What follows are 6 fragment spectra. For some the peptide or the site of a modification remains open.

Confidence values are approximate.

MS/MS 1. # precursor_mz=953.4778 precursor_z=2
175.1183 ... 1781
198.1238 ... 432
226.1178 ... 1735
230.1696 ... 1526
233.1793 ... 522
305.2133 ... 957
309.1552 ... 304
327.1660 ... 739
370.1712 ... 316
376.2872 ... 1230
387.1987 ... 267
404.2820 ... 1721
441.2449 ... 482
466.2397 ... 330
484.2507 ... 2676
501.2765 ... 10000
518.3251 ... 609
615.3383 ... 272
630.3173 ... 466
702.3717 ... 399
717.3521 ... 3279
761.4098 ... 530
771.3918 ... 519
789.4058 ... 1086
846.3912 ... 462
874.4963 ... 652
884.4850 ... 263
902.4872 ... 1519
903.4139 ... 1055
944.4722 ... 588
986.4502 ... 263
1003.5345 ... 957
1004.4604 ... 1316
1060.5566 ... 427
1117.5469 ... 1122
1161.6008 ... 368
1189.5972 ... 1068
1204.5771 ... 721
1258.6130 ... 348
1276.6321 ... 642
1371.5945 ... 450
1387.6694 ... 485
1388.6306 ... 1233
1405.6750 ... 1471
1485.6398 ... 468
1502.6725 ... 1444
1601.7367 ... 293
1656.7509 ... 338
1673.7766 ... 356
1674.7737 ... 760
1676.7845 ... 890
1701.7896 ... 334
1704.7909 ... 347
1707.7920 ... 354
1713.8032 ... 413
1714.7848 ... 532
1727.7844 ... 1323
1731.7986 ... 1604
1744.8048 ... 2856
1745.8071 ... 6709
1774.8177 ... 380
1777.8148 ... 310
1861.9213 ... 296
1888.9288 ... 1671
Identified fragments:
  175.1183 y1 +R
  501.2765 y4 +PQT
  630.3173 y5 +E
  717.3521 y6 +S
  846.3912 y7 +E
  903.4139 y8 +G
  1004.4604 y9 +T
  1117.5469 y10 +L
  1204.5771 y11 +S
  1502.6725 y14 +D(-h2o)NS
  404.2820 b1 +(tmtpro)-V
  615.3383 b3 +D(-h2o)N
  702.3717 b4 +S
  789.4058 b5 +S
  902.4872 b6 +L
  1003.5345 b7 +T
  1060.5566 b8 +G
  1189.5972 b9 +E
  1276.6321 b10 +S
  1405.6750 b11 +E
  387.1987 y3-NH3
  484.2507 y4-NH3
  986.4502 y9-H2O
  1485.6398 y14-NH3
  771.3918 b5-H2O
  884.4850 b6-H2O
  1258.6130 b10-H2O
  1387.6694 b11-H2O
  376.2872 a1
  761.4098 a5
  874.4963 a6
  1161.6008 a9
  944.4722 prec-H2O^2
  198.1238 internal PQ-CO
  226.1178 internal PQ
  309.1552 internal PQT-H2O
  327.1660 internal PQT
  305.2133 intact tag
Possible peptides:
1. (tmtpro)-VD(-h2o)NSSLTGESEPQTR: 80%
2. (tmtpro)-VND(-h2o)SSLTGESEPQTR: 5%
Two adjacent residues could be the other way round.
Observed mass: 1904.941 Da

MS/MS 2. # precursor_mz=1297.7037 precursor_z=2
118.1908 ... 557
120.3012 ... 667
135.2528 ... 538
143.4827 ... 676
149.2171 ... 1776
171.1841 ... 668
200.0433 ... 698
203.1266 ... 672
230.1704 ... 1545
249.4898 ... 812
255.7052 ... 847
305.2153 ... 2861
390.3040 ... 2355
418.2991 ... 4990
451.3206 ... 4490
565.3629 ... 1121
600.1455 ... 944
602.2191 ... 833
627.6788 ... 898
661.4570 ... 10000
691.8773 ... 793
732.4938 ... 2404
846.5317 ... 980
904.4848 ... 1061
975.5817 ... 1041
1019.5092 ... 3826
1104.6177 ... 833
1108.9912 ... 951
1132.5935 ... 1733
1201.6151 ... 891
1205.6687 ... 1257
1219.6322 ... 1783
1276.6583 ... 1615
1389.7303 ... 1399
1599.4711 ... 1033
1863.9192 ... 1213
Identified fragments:
  451.3206 y1 +K(tmtpro)
  661.4570 y3 +PL
  732.4938 y4 +A
  846.5317 y5 +N
  975.5817 y6 +E
  1104.6177 y7 +E
  1205.6687 y8 +T
  418.2991 b1 +(tmtpro)-I
  565.3629 b2 +F
  904.4848 b6
  1019.5092 b7 +D
  1132.5935 b8 +L
  1219.6322 b9 +S
  1276.6583 b10 +G
  1389.7303 b11 +I
  1201.6151 b9-H2O
  390.3040 a1
  305.2153 intact tag
Possible peptides:
1. (tmtpro)-IFN(-nh3)NGADLSGITEENAPLK(tmtpro): 35%
2. (tmtpro)-IFNN(-nh3)GADLSGITEENAPLK(tmtpro): 35%
The site of the modification is ambiguous.
Observed mass: 2593.393 Da

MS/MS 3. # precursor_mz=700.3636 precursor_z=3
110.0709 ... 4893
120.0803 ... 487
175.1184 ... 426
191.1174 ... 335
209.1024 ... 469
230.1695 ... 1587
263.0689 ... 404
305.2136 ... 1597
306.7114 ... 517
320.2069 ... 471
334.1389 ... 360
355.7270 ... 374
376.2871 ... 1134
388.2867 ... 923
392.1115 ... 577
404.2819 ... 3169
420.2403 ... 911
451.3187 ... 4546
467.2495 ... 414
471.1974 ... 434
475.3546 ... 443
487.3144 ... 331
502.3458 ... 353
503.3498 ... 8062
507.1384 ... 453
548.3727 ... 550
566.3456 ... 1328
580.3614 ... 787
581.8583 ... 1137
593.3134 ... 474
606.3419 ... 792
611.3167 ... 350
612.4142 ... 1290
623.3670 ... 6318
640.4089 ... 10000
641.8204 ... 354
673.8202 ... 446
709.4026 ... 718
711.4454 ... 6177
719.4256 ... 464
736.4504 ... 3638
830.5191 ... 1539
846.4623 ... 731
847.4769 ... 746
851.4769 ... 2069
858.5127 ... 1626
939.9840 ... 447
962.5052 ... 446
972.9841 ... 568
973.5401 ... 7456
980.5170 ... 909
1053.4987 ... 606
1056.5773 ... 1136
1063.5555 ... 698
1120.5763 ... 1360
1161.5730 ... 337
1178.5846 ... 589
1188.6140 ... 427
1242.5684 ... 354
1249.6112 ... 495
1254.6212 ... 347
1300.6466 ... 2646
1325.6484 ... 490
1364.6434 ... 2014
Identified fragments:
  451.3187 y1 +K[+304.2071]
  580.3614 y2 +E
  709.4026 y3 +E
  846.4623 y4 +H
  467.2495 y5^2 +S
  420.2403 b1 +[+304.2071]-N[+0.9840]
  606.3419 b3 +SV
  719.4256 b4 +L
  847.4769 b5 +Q
  1053.4987 b7 +C[+45.9877]G
  110.0709 H immonium
  305.2136 intact tag
Possible peptides:
1. [+304.2071]-N[+0.9840]SVLQC[+45.9877]GISHEEK[+304.2071]: 90%
Observed mass: 2098.069 Da

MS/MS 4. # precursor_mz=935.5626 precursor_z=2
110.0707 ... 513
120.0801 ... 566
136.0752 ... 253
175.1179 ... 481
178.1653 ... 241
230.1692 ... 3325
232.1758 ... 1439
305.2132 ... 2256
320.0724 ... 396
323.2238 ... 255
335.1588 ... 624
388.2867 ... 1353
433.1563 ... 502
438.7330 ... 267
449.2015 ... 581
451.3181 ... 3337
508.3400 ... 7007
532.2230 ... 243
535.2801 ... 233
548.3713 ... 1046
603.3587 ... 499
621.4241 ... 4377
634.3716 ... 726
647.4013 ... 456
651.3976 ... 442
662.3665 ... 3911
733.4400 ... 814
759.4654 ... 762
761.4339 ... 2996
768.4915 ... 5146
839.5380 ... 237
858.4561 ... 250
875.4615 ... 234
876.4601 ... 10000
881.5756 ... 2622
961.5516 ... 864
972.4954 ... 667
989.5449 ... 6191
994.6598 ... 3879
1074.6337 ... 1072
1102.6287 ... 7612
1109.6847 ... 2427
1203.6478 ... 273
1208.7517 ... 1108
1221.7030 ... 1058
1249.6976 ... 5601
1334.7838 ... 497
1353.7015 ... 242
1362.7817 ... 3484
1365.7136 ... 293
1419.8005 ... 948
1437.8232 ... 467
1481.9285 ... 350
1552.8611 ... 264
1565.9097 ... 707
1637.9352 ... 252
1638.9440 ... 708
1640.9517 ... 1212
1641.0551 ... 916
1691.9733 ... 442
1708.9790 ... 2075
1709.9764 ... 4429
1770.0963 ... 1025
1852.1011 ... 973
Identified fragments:
  451.3181 y1 +K(tmtpro)
  508.3400 y2 +G
  621.4241 y3 +L
  768.4915 y4 +F
  881.5756 y5 +L
  994.6598 y6 +L
  1109.6847 y7 +D
  1208.7517 y8 +V
  662.3665 b2 +(tmtpro)-EK(succ)
  761.4339 b3 +V
  876.4601 b4 +D
  989.5449 b5 +L
  1102.6287 b6 +L
  1249.6976 b7 +F
  1362.7817 b8 +L
  1419.8005 b9 +G
  858.4561 b4-H2O
  634.3716 a2
  733.4400 a3
  961.5516 a5
  1074.6337 a6
  1221.7030 a7
  1334.7838 a8
  120.0801 F immonium
  305.2132 intact tag
Possible peptides:
1. (tmtpro)-EK(succ)VDLLFLGK(tmtpro): 90%
Observed mass: 1869.111 Da; Residues whose order the peaks leave open: E1-K2

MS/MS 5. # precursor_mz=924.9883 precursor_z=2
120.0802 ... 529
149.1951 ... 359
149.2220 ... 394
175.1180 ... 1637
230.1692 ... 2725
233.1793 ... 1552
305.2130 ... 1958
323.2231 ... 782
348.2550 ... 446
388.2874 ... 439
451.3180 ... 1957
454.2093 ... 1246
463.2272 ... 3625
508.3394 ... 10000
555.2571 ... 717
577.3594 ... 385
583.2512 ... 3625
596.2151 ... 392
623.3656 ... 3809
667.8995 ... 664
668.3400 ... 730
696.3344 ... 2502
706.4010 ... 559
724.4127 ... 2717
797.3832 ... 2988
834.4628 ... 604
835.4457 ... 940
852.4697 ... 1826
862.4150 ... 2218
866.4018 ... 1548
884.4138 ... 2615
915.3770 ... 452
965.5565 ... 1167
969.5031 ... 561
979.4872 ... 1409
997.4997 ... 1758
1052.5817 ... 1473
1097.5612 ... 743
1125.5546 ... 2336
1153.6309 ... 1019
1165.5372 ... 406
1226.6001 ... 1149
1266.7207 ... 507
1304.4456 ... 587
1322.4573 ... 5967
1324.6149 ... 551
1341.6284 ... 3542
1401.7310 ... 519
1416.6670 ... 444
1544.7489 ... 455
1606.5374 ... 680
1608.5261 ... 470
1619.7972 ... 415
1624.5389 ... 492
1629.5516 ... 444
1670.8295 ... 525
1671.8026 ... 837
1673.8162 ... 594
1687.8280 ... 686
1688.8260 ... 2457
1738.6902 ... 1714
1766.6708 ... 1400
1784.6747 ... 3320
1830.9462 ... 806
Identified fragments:
  451.3180 y1 +K[+304.2071]
  508.3394 y2 +G
  623.3656 y3 +N[+0.9840]
  724.4127 y4 +T
  852.4697 y5 +Q
  965.5565 y6 +L
  1052.5817 y7 +S
  1153.6309 y8 +T
  1266.7207 y9 +L
  454.2093 b1 +[+304.2071]-C[+45.9877]
  583.2512 b2 +E
  696.3344 b3 +L
  797.3832 b4 +T
  884.4138 b5 +S
  997.4997 b6 +L
  1125.5546 b7 +Q
  1226.6001 b8 +T
  1341.6284 b9 +N[+0.9840]
  706.4010 y4-H2O
  834.4628 y5-H2O
  835.4457 y5-NH3
  866.4018 b5-H2O
  979.4872 b6-H2O
  555.2571 a2
  668.3400 a3
  969.5031 a6
  1097.5612 a7
  305.2130 intact tag
Possible peptides:
1. [+304.2071]-C[+45.9877]ELTSLQTN[+0.9840]GK[+304.2071]: 90%
Observed mass: 1847.962 Da

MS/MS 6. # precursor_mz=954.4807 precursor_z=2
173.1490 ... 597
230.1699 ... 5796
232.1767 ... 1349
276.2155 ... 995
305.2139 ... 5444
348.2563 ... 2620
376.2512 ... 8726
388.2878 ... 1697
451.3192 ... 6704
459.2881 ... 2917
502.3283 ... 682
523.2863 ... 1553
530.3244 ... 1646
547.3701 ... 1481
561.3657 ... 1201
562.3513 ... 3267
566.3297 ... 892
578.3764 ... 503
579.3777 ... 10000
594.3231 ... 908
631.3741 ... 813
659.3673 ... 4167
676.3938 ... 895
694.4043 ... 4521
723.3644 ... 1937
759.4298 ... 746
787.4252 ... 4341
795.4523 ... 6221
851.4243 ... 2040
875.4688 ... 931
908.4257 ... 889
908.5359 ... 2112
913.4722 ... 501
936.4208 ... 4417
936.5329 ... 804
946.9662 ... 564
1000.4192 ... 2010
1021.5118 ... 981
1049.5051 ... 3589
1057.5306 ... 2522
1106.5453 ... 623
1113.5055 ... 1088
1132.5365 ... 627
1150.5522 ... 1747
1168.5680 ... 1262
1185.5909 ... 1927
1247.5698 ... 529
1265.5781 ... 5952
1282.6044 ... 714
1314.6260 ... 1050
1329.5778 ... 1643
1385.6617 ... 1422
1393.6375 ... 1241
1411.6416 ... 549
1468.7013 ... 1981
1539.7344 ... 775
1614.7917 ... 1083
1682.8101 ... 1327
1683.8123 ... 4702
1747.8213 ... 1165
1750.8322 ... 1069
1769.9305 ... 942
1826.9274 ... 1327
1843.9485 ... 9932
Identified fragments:
  451.3192 y1 +K[+304.2071]
  579.3777 y2 +Q
  694.4043 y3 +D
  795.4523 y4 +T
  908.5359 y5 +I
  1057.5306 y6 +C[+45.9877]
  1185.5909 y7 +Q
  1314.6260 y8 +E
  1385.6617 y9 +A
  376.2512 b1 +[+304.2071]-A
  523.2863 b2 +M[+15.9949]
  594.3231 b3 +A
  723.3644 b4 +E
  851.4243 b5 +Q
  1000.4192 b6 +C[+45.9877]
  1113.5055 b7 +I
  1329.5778 b9 +TD
  561.3657 y2-H2O
  562.3513 y2-NH3
  676.3938 y3-H2O
  1168.5680 y7-NH3
  1468.7013 y10-CH4SO
  459.2881 b2-CH4SO
  530.3244 b3-CH4SO
  659.3673 b4-CH4SO
  787.4252 b5-CH4SO
  936.4208 b6-CH4SO
  1049.5051 b7-CH4SO
  1150.5522 b8-CH4SO
  1265.5781 b9-CH4SO
  1393.6375 b10-CH4SO
  348.2563 a1
  566.3297 a3
  305.2139 intact tag
Possible peptides:
1. [+304.2071]-AM[+15.9949]AEQC[+45.9877]ITDQK[+304.2071]: 90%
Observed mass: 1906.947 Da

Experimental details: Biological source: Mus musculus. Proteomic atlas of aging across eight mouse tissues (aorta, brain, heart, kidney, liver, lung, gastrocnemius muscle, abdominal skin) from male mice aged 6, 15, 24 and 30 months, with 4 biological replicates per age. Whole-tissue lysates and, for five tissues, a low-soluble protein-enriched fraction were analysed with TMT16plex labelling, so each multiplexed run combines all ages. The proteins underwent trypsin digestion. The experiment used Orbitrap Fusion Lumos as its mass spectrometer.